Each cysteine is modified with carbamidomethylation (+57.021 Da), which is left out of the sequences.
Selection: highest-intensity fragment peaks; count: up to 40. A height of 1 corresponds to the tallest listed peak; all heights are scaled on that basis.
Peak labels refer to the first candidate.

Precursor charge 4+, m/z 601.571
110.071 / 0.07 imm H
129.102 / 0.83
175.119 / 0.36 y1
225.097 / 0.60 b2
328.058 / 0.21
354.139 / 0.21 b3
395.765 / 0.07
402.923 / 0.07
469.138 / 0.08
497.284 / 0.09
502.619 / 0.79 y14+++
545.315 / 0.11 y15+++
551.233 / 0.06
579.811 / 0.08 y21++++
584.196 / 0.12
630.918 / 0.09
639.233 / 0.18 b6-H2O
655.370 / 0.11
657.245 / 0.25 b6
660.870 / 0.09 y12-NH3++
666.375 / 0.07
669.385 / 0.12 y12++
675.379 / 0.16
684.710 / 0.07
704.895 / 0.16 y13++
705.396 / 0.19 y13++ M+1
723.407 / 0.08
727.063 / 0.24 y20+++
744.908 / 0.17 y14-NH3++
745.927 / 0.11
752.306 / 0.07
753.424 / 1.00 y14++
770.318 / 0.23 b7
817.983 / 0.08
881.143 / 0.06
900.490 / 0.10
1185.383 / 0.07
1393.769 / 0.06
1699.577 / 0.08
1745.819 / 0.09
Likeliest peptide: SHESSELKPAGFGRPQPGPIRR
Posterior probability: 0.90
Chemical formula: C104H167N35O31 | Explained intensity: 63% | Bond coverage: 9 of 21 | Observed mass: 2402.255 Da | Order not shown by the fragments: S4-E6, G11-R21

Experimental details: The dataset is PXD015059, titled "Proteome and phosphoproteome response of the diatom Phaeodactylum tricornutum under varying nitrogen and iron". The sample: organism: Phaeodactylum tricornutum; material: cells. The digesting enzyme was trypsin. The mass spectrometer used for acquisition was LTQ Orbitrap Velos.